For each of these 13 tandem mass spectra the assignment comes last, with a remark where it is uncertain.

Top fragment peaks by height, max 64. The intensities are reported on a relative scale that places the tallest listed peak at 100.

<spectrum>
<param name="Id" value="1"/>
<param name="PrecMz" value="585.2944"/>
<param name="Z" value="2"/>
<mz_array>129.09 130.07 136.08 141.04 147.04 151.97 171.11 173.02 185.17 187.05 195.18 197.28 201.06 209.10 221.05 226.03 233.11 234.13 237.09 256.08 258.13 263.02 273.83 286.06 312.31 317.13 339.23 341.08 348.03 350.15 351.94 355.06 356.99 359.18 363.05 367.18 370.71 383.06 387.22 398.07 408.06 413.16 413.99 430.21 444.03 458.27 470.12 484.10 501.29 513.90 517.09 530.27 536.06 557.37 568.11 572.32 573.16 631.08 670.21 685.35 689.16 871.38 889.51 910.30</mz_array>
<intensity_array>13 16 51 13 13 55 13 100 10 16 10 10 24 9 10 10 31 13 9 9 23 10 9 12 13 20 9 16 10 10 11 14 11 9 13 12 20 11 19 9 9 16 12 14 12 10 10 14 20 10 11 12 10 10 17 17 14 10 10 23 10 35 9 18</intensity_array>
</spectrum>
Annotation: 147.04 is y1 +K, 670.21 is y6, 201.06 is b2 +SL, 258.13 is b3 +G, 387.22 is b4 +E, 129.09 is y1-18, 130.07 is y1-17, 317.13 is y3-98, 398.07 is y3-17, 430.21 is y4-98, 501.29 is y5-98, 572.32 is y6-98, 685.35 is y7-98, 871.38 is y9-98, 173.02 is a2, 359.18 is a4
Ranking: {"SLGEIAALT(ph)SK": 0.80, "SLGEIAALTS(ph)K": 0.15}
Observed mass: 1168.574 Da

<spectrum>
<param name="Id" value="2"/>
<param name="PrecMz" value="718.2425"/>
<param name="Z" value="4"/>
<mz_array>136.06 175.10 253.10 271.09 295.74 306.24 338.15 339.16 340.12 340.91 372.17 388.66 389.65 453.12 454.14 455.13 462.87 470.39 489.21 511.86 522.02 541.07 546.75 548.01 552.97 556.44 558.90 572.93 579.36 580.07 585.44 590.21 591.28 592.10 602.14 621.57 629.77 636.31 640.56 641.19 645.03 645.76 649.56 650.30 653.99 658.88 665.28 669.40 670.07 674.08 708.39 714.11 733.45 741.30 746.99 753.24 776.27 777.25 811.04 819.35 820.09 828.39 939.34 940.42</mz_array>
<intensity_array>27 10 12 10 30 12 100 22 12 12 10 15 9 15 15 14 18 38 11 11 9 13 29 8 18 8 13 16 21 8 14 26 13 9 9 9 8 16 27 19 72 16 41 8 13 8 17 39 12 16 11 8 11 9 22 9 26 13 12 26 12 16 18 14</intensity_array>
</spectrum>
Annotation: 175.10 is y1 +R, 338.15 is y2 +Y, 453.12 is y3 +D, 590.21 is y4 +H, 295.74 is y4(2+), 776.27 is y6 +GE, 388.66 is y6(2+), 939.34 is y7 +Y, 470.39 is y7(2+), 556.44 is y9(2+) +GD, 271.09 is b2 +RN, 253.10 is b2-18, 306.24 is b5-98(2+), 511.86 is b8-98(2+), 136.06 is Imm-Y, 591.28 is y4 iso1, 777.25 is y6 iso1, 940.42 is y7 iso1
Ranking: {"RNS(ph)DRS(ph)EDGYHS(ph)DGDYGEHDYR": 0.90}
Share of listed intensity explained: 35%
Observed mass: 2868.941 Da

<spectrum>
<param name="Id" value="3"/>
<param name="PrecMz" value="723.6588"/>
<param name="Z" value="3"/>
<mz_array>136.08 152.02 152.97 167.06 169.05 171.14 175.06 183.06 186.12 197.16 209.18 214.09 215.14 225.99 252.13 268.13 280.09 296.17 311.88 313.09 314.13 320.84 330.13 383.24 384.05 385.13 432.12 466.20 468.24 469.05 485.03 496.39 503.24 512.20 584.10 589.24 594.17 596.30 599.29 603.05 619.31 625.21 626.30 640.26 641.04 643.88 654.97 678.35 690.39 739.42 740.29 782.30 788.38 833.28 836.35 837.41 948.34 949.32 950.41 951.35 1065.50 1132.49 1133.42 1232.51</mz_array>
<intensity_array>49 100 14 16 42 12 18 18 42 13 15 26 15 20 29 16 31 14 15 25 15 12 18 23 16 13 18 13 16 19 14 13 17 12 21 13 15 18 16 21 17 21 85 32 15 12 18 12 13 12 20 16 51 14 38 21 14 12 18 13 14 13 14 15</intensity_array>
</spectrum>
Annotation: 175.06 is y1 +R, 432.12 is y3 +QE, 503.24 is y4 +A, 252.13 is y4(2+), 640.26 is y5 +H, 320.84 is y5(2+), 739.42 is y6 +V, 836.35 is y7 +P, 950.41 is y8 +N, 1065.50 is y9 +D, 654.97 is y11(2+) +DQ, 690.39 is y12(2+) +A, 740.29 is y13(2+) +V, 788.38 is y14(2+) +P, 594.17 is b5, 383.24 is b4-98, 837.41 is y7 iso1, 951.35 is y8 iso1
Ranking: {"SES(ph)PIPVADQDNPVHAQER": 0.75, "S(ph)ESPIPVADQDNPVHAQER": 0.25}
Observed mass: 2167.955 Da

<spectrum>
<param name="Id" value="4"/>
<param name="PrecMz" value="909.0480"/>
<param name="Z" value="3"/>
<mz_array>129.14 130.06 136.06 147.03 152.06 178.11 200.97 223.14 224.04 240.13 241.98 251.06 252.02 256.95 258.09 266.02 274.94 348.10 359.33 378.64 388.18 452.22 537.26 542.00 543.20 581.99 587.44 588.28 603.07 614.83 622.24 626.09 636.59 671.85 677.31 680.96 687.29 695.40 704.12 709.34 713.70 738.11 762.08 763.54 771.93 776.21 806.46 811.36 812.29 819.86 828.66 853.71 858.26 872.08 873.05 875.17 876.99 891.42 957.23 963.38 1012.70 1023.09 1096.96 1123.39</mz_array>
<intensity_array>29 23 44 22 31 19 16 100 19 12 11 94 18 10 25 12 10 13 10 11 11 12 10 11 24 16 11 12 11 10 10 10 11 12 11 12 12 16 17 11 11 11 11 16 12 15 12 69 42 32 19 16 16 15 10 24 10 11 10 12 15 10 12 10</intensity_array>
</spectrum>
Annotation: 147.03 is y1 +K, 274.94 is y2 +Q, 388.18 is y3 +L, 588.28 is y5 +AE, 251.06 is b2 +HL, 452.22 is b4 +SN, 626.09 is b6 +SS, 258.09 is y2-17, 819.86 is y22-18(3+), 776.21 is b7-17, 348.10 is b7-98(2+), 636.59 is b12-98(2+), 223.14 is a2, 1012.70 is b18(2+) or y9
Ranking: {"HLSNSSS(ph)HS(ph)GDTSQQHSSIAELQK": 0.15, "HLSNSSS(ph)HSGDT(ph)SQQHSSIAELQK": 0.10, "HLSNS(ph)SSHS(ph)GDTSQQHSSIAELQK": 0.10, "HLSNSSS(ph)HSGDTS(ph)QQHSSIAELQK": 0.10}
Observed mass: 2724.122 Da

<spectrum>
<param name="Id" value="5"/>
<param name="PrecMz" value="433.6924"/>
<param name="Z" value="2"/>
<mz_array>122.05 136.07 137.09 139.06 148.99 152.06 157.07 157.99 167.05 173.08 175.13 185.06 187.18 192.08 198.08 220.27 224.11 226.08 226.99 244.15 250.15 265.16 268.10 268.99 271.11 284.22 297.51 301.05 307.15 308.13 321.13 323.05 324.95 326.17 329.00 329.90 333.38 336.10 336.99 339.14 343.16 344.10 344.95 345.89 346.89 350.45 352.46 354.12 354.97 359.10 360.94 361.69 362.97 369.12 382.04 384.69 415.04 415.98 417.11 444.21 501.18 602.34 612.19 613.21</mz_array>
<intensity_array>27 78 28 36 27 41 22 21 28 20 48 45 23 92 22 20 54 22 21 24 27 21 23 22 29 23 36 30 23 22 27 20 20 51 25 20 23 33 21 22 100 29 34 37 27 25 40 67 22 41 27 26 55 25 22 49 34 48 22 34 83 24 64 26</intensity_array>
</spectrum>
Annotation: 175.13 is y1 +R, 343.16 is y3 +PA, 444.21 is y4 +T, 501.18 is y5 +G, 602.34 is y6 +T, 265.16 is b2 +S(ph)P, 157.07 is y1-18, 167.05 is b2-98, 268.10 is b3-98, 384.69 is prec-98(2+)
Ranking: {"S(ph)PTGTPAR": 0.99}
Share of listed intensity explained: 20%
Observed mass: 865.370 Da

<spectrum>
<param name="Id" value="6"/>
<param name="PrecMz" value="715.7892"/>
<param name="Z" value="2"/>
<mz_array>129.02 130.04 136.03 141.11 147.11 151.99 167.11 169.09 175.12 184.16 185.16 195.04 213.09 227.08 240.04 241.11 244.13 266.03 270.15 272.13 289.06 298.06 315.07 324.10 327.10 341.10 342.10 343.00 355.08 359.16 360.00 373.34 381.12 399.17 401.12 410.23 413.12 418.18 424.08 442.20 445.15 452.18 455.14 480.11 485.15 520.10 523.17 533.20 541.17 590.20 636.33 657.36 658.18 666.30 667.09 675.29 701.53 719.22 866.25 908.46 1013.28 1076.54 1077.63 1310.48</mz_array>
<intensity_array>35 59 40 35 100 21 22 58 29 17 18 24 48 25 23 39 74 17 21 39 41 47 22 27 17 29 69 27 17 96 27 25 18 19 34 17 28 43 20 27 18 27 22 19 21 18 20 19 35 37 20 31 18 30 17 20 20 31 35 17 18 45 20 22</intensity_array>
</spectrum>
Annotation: 359.16 is y3 +VLK, 175.12 is b2 +SS, 719.22 is b6, 129.02 is y1-18, 442.20 is y4-98, 523.17 is y4-17, 520.10 is b5-98, 590.20 is a5, 147.11 is y1 or a2, 360.00 is y3 iso1
Ranking: {"SSMMT(ph)TTAT(ph)VLK": 0.30, "SSMMT(ph)TT(ph)ATVLK": 0.15, "SSMMT(ph)T(ph)TATVLK": 0.10, "SSMMTT(ph)TAT(ph)VLK": 0.10}
Observed mass: 1429.564 Da

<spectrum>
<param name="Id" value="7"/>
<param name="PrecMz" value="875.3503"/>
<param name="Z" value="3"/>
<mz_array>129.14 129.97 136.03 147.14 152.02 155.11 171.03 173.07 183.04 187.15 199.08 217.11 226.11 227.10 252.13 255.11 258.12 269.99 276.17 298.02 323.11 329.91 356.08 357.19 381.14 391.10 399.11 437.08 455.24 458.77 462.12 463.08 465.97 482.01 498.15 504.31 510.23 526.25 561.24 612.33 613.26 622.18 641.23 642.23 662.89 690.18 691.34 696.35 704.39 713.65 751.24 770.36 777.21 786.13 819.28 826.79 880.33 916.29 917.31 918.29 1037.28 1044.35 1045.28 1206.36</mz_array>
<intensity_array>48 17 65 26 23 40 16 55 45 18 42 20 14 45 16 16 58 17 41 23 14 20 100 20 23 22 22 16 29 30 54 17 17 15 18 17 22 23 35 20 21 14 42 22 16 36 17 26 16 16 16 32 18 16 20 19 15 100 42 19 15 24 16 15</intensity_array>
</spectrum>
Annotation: nothing assigned
Ranking: none found
Observed mass: 2623.029 Da

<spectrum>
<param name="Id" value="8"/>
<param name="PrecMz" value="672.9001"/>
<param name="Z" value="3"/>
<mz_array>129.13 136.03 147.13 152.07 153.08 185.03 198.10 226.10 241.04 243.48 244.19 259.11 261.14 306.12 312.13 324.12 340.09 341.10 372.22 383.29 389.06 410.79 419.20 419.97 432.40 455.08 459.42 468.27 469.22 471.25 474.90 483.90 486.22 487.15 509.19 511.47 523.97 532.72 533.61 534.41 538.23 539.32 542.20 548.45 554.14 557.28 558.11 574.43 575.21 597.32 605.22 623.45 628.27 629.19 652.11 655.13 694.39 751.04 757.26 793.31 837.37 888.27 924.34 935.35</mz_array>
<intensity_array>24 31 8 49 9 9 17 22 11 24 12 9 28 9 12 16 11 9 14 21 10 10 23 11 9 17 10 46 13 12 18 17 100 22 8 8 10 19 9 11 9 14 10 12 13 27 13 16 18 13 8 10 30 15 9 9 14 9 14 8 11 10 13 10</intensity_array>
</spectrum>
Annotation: 147.13 is y1 +K, 261.14 is y2 +N, 389.06 is y3 +Q, 486.22 is y4 +P, 557.28 is y5 +A, 628.27 is y6 +A, 198.10 is b2-98, 652.11 is b6-98, 468.27 is y4-18 or b4, 757.26 is y7 or b13-18(2+), 487.15 is y4 iso1, 558.11 is y5 iso1, 629.19 is y6 iso1
Ranking: {"S(ph)KGDS(ph)DVS(ph)DEEAAPQNK": 0.99}
Share of listed intensity explained: 33%
Observed mass: 2015.678 Da

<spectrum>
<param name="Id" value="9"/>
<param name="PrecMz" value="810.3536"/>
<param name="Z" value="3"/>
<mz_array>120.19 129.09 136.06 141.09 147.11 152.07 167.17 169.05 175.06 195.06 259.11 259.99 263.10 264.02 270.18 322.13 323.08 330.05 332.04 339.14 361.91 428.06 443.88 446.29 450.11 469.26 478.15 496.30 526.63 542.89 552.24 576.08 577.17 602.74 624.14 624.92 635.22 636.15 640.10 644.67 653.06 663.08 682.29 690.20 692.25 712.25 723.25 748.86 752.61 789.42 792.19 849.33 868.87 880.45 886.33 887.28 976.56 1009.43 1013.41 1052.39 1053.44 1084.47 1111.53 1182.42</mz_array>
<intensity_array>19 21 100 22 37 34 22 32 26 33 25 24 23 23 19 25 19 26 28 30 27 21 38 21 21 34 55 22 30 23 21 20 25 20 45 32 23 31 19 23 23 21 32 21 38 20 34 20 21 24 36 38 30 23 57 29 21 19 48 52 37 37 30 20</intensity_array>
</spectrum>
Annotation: 175.06 is y1 +R, 577.17 is y5, 692.25 is y6 +D, 789.42 is y7 +P, 886.33 is y8 +P, 443.88 is y8(2+), 576.08 is y10(2+) +PS(ph), 624.14 is y11(2+) +P, 270.18 is b2 +RL, 136.06 is b2(2+), 653.06 is b5 +SES(ph), 849.33 is b7 +PV, 1111.53 is b9 +FD, 1182.42 is b10 +A, 339.14 is b3-18, 635.22 is b5-18, 1013.41 is b9-98, 1084.47 is b10-98, 542.89 is b10-98(2+), 723.25 is b13-98(2+), 129.09 is a1, 640.10 is b12-98(2+) or b11(2+), 120.19 is Imm-F, 887.28 is y8 iso1
Ranking: {"RLSES(ph)PVFDAPPS(ph)PPDSLSDR": 0.70, "RLS(ph)ESPVFDAPPS(ph)PPDSLSDR": 0.25}
Observed mass: 2428.039 Da

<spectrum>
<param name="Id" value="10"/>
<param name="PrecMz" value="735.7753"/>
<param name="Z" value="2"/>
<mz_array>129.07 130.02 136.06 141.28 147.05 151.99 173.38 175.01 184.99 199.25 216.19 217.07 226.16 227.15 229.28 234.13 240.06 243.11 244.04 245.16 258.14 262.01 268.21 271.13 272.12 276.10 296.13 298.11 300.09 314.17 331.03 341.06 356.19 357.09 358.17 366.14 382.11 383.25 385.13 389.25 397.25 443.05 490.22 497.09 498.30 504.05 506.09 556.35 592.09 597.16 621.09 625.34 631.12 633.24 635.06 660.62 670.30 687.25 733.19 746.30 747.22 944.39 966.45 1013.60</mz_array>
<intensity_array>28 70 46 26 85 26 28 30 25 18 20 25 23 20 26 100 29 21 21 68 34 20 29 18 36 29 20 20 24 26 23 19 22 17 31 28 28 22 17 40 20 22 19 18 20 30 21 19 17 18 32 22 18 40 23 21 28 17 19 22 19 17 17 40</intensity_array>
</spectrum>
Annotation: 147.05 is y1 +K, 276.10 is y2 +E, 389.25 is y3 +L, 633.24 is y5 +ED, 746.30 is y6 +I, 262.01 is b2 +NF, 129.07 is y1-18, 130.02 is y1-17, 944.39 is y8-98, 556.35 is y9-98(2+), 331.03 is b3-98, 234.13 is a2
Ranking: {"NFS(ph)S(ph)EIEDLEK": 0.99}
Share of listed intensity explained: 28%
Observed mass: 1469.536 Da

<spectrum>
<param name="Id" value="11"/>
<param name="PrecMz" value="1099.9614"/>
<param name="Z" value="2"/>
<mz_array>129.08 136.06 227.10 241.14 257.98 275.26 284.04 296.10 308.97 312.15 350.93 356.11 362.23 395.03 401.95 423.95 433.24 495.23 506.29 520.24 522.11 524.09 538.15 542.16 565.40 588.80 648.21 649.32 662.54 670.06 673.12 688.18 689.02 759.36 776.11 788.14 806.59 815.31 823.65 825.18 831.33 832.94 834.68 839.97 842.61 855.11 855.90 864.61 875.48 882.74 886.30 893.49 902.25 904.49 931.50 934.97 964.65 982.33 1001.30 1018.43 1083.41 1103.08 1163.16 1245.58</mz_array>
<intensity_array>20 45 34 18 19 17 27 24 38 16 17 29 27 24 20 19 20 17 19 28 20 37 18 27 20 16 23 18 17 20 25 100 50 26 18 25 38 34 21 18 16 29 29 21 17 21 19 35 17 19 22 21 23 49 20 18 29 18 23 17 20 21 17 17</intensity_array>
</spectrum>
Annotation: nothing assigned
Ranking: unknown
Observed mass: 2197.908 Da

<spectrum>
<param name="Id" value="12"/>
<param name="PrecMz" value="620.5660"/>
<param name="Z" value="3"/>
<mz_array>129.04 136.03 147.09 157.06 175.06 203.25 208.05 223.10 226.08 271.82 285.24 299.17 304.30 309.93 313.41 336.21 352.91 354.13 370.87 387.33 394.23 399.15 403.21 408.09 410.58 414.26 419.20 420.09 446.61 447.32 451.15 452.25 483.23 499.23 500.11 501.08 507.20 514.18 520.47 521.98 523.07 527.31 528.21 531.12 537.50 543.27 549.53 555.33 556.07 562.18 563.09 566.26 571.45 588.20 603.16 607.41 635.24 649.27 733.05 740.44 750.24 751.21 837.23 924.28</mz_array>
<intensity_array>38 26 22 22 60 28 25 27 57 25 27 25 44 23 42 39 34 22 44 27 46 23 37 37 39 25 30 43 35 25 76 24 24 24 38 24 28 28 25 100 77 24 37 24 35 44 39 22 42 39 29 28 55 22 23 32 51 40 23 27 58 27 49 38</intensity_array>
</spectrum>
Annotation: 175.06 is y1 +R, 304.30 is y2 +E, 451.15 is y3 +F, 566.26 is y4 +D, 733.05 is y5 +S(ph), 285.24 is b2 +RK, 420.09 is b7(2+), 507.20 is b9(2+) +SS, 157.06 is y1-18, 635.24 is y5-98, 750.24 is y6-98, 313.41 is b6-98(2+), 370.87 is b7-98(2+), 414.26 is b8-98(2+), 555.33 is b10-18(2+), 129.04 is a1, 588.20 is prec-98(3+), 751.21 is y6-98 iso1
Ranking: {"RKPSSS(ph)DSSDS(ph)DFER": 0.35, "RKPSS(ph)SDSSDS(ph)DFER": 0.30, "RKPS(ph)SSDSSDS(ph)DFER": 0.25}
Observed mass: 1858.676 Da

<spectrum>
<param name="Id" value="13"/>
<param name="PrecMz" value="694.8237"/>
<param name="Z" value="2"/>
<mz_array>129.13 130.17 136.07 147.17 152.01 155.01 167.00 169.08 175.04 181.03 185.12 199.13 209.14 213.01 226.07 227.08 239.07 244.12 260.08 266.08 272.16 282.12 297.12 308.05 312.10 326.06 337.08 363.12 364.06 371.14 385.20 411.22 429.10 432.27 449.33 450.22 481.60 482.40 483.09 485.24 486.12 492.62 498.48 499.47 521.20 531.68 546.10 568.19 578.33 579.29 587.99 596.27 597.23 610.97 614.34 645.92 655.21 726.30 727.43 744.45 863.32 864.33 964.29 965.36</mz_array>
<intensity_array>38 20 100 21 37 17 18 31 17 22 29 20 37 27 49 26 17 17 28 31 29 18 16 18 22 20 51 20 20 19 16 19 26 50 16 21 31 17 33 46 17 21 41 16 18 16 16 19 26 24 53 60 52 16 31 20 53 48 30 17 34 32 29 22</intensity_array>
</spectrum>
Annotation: nothing assigned
Ranking: unidentified
Observed mass: 1387.633 Da

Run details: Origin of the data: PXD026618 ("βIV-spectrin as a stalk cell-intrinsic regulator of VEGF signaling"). The sample under study is from Mus musculus. Acquisition instrument: Orbitrap Fusion Lumos. The fragment scans are low resolution (about ±0.5 m/z).